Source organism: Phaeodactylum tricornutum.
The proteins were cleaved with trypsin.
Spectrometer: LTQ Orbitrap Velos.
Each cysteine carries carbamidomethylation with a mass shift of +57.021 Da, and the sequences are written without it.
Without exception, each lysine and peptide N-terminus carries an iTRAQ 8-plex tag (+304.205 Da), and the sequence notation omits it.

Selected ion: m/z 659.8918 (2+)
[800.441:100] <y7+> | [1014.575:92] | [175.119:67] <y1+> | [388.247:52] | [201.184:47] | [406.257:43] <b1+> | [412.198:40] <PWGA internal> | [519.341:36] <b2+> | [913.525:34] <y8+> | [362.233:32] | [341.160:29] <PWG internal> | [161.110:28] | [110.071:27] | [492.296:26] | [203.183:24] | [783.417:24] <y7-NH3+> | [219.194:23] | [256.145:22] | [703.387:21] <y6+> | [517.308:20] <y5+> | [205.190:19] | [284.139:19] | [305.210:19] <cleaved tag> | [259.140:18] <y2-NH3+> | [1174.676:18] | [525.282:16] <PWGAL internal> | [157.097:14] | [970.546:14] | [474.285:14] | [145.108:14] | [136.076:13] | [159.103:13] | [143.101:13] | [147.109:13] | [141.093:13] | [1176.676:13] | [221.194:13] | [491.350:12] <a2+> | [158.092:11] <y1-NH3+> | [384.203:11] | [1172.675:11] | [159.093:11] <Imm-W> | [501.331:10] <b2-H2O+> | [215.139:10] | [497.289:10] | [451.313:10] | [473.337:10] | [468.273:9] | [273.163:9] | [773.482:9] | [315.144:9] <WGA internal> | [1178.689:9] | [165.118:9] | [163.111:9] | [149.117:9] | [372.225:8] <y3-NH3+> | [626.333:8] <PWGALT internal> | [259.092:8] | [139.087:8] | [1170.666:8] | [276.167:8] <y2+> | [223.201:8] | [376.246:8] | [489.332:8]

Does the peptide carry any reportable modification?
None to report.

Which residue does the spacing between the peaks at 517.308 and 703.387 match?
The peaks are 186.079 apart, matching tryptophan (W) with residue mass 186.079.

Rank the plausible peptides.
TLPWGALTR
Probability correct: 0.99

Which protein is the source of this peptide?
DUF1995 domain-containing protein (PTTT1_LOCUS47122, A0A8J9SE45), residues 285 to 293.